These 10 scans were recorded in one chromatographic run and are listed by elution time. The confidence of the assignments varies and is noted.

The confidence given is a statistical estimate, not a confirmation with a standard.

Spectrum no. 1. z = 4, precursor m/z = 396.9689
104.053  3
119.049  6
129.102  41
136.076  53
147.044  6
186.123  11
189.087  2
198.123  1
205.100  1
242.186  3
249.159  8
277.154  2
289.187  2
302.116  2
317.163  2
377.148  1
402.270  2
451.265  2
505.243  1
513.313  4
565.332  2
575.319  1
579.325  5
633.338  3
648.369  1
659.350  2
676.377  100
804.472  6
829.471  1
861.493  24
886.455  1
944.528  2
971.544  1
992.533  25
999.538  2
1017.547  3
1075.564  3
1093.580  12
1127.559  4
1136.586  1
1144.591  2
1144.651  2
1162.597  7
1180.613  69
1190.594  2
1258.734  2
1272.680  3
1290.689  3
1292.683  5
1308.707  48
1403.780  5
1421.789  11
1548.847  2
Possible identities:
1) YIKSTMGKPQRLY 0.99
Measured neutral mass: 1583.846 Da; Order not shown by the fragments: none
Labelled peaks: 104.05: imm M, 136.08: imm Y, 186.12: internal GK, 189.09: internal ST, 242.19: internal IK, 249.16: a2, 277.15: b2, 317.16: internal MGK, 377.15: internal STMG, 451.27: y3, 575.32: b5-H2O, 579.33: y4, 659.35: y5-NH3, 676.38: y5, 804.47: y6, 861.49: y7, 992.53: y8, 1075.56: y9-H2O, 1093.58: y9, 1162.60: y10-H2O, 1180.61: y10, 1272.68: b11-H2O, 1290.69: b11, 1308.71: y11, 1403.78: b12, 1421.79: y12

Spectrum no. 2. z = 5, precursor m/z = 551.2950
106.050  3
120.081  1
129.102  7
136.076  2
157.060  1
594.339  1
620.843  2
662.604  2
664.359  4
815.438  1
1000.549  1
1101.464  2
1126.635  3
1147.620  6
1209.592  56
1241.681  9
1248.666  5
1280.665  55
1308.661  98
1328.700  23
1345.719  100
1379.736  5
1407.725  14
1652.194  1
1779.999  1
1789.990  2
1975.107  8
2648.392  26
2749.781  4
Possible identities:
1) MQYNRRFVNVVPTFGKKKGPNANS 0.90
Measured neutral mass: 2751.439 Da; Order not shown by the fragments: M1-N9, G15-K16, K17-N23
Labelled peaks: 106.05: y1, 120.08: imm F, 136.08: imm Y, 664.36: y13-H2O 2+, 815.44: y8, 1000.55: y10, 1147.62: y11, 1209.59: b9, 1248.67: y12, 1280.67: a10, 1308.66: b10, 1328.70: y13-NH3, 1345.72: y13, 1379.74: a11, 1407.73: b11

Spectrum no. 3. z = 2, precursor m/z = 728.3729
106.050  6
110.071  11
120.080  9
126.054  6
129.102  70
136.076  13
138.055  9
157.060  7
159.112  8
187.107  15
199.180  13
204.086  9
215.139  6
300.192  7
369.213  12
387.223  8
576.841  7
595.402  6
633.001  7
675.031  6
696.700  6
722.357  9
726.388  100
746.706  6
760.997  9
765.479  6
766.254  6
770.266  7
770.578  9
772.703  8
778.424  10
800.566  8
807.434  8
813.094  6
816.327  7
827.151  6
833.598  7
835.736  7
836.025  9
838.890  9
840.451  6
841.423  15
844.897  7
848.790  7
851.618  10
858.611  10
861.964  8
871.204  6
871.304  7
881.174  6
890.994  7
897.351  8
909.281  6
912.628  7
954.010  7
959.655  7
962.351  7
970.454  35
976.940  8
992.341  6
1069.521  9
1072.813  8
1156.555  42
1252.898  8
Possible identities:
1) SVISVEDPPQRTAG 0.90
Taxon: Bos taurus; Measured neutral mass: 1454.731 Da; Order not shown by the fragments: S1-V2, P8-G14
Labelled peaks: 159.11: a2, 187.11: b2, 300.19: b3, 369.21: b4-H2O, 387.22: b4, 726.39: y7, 841.42: y8, 970.45: y9, 1069.52: y10, 1156.56: y11

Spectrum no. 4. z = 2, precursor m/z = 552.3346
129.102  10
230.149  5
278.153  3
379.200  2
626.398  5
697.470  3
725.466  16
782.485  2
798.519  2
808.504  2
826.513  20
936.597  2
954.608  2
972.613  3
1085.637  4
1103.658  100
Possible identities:
1) RILSGVVTKM 0.90
Taxon: Bos taurus; Measured neutral mass: 1102.655 Da; Order not shown by the fragments: R1-V6
Labelled peaks: 278.15: y2, 379.20: y3, 626.40: b6, 697.47: a7, 725.47: b7, 798.52: a8, 808.50: b8-H2O, 826.51: b8, 936.60: b9-H2O, 954.61: b9, 1103.66: precursor

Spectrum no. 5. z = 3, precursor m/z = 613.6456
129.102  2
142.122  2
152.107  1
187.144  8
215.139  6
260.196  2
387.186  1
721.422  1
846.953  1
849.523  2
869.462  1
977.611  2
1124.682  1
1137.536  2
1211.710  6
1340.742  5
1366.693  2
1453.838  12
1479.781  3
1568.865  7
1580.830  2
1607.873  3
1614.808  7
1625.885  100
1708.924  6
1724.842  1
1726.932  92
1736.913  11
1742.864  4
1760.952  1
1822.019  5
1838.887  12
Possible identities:
1) PQSYLIHEHMVITDR 0.60
Measured neutral mass: 1837.915 Da
Labelled peaks: 1137.54: y9, 1724.84: y14-NH3
Probable co-eluting peptide: LTGDLESFKKQSFVLK, charge 3, m/z 614.01; its peaks: 215.14: b2, 260.20: y2, 387.19: b4, 721.42: y6, 849.52: y7, 977.61: y8, 1124.68: y9, 1211.71: y10, 1453.84: y12, 1568.87: y13, 1580.83: b14, 1625.89: y14, 1726.93: y15

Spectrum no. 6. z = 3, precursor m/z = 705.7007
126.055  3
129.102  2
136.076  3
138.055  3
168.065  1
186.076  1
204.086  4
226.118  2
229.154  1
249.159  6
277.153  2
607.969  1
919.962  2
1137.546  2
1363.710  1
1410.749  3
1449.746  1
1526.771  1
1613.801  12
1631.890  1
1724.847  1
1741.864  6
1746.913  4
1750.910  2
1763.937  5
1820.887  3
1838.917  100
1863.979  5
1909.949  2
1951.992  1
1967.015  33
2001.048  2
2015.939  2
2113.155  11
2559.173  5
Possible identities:
1) YLPQSYLIHEHMVITDR 0.90
Taxon: Bos taurus; Measured neutral mass: 2114.080 Da; Order not shown by the fragments: H9-R17
Labelled peaks: 136.08: imm Y, 226.12: internal PQ, 249.16: a2, 277.15: b2, 919.96: y15 2+, 1137.55: y9, 1363.71: y11, 1526.77: y12, 1613.80: y13, 1724.85: y14-NH3, 1741.86: y14, 1838.92: y15, 1951.99: y16

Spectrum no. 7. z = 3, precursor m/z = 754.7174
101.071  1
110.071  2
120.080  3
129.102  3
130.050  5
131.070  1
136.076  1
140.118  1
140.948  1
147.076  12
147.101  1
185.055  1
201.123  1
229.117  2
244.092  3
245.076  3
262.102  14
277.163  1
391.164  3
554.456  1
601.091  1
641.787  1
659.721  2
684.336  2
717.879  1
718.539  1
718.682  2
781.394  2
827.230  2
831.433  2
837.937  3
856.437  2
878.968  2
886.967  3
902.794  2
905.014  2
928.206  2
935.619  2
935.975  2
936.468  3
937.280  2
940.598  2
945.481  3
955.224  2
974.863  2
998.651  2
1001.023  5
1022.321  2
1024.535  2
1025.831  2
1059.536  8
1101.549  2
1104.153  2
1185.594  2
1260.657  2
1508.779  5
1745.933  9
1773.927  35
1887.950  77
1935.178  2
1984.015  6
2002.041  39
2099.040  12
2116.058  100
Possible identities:
1) ENDRIFVSVTNERLVDLDQ 0.90
Measured neutral mass: 2261.130 Da; Order not shown by the fragments: E1-N2, D3-T10, N11-V15
Labelled peaks: 101.07: imm Q, 120.08: imm F, 130.05: y1-NH3, 147.08: y1, 201.12: internal VT, 229.12: internal DL, 244.09: b2, 245.08: y2-NH3, 262.10: y2, 856.44: b7-H2O, 886.97: b15 2+, 1001.02: b17 2+, 1101.55: y9, 1887.95: b16, 1984.02: b17-NH3, 2099.04: b18-NH3, 2116.06: b18

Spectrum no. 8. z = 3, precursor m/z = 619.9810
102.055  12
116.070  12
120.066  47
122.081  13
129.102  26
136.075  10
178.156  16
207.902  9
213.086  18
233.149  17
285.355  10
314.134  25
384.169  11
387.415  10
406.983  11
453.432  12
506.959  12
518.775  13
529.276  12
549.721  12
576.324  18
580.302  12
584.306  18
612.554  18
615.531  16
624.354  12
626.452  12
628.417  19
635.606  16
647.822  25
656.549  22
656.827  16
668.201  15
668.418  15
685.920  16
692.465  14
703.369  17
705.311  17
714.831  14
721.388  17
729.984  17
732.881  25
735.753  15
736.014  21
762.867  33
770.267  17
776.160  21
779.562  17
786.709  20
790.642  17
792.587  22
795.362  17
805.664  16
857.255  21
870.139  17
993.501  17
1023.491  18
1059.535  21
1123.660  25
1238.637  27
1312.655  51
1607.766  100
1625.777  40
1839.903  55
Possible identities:
1) DDAHEAKLIATFPDTLT 0.90
Taxon: Bos taurus; Measured neutral mass: 1856.921 Da; Order not shown by the fragments: D1-K7, A10-F12, P13-D14
Labelled peaks: 102.06: y1-H2O, 120.07: y1, 233.15: y2, 314.13: internal PDT, 384.17: b7 2+, 647.82: b12-H2O 2+, 656.83: b12 2+, 762.87: b14 2+, 993.50: b9, 1312.66: b12, 1607.77: b15-H2O, 1625.78: b15

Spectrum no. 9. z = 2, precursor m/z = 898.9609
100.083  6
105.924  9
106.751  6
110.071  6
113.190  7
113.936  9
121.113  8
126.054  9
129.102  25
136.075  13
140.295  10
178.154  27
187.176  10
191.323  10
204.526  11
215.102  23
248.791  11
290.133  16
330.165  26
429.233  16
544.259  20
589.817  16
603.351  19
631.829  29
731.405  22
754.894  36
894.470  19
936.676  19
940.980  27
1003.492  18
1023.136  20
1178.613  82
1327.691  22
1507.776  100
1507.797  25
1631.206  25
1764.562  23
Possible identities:
1) TPYKIQYNGLTLDVDG 0.90
Taxon: Bos taurus; Measured neutral mass: 1795.907 Da; Order not shown by the fragments: T1-I5, N8-L10, T11-D13, V14-G16
Labelled peaks: 136.08: imm Y, 215.10: internal DV, 290.13: y3, 330.17: internal TLD, 429.23: internal TLDV, 589.82: b10 2+, 603.35: b5, 631.83: b11-NH3 2+, 731.41: b6, 894.47: b7, 1178.61: b10, 1507.78: b13

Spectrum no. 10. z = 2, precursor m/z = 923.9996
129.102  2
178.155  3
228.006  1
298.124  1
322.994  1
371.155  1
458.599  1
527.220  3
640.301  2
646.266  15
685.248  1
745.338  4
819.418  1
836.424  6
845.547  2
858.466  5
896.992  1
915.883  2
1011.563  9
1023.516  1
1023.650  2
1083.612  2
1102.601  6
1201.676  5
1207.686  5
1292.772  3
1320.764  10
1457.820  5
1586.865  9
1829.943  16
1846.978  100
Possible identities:
1) [-17.0265]-QLPRGYISIPVIHEQN 0.90
Taxon: Bos taurus; Measured neutral mass: 1845.985 Da; Order not shown by the fragments: Q1-I9, P10-V11, Q15-N16
Labelled peaks: 527.22: y4, 640.30: y5, 836.42: y7, 1011.56: b9, 1207.69: b11, 1292.77: a12, 1320.76: b12, 1457.82: b13, 1586.87: b14, 1846.98: precursor

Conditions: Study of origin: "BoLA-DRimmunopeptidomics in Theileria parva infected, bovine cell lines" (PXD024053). The specimen is from Bos taurus. Immunopeptidomics of Theileria parva-infected bovine lymphocyte cell lines with defined BoLA genotypes, to identify parasite peptides presented by BoLA-I and BoLA-DR as candidate T-cell antigens. These runs hold BoLA-DR (ILA-21) eluted peptides from individual cell lines, split into pooled odd and even HPLC fractions. Note that the peptides were measured with no protease digestion.